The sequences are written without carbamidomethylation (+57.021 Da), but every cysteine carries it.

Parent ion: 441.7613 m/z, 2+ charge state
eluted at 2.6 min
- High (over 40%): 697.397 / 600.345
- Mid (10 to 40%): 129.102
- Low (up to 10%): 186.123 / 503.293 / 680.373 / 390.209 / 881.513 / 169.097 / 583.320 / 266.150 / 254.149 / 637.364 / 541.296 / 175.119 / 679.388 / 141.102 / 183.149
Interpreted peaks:
- y1 +R, 175.12
- y3 +NT, 390.21
- y4 +L, 503.29
- y5 +P, 600.35
- y6 +P, 697.40
- b2 +GK, 186.12
- y5-NH3, 583.32
- y6-H2O, 679.39
- y6-NH3, 680.37
- b2-NH3, 169.10
- b3-NH3, 266.15
Match: GKPPLNTR
How sure: 99%
Explained intensity: 84%; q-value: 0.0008; Observed mass: 881.508 Da; Residues whose order the peaks leave open: G1-K2, N6-T7

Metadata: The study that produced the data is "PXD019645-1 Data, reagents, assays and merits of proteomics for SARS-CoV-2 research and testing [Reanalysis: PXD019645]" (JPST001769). Cleavage enzyme: trypsin. Spectra were acquired on Orbitrap Fusion Lumos.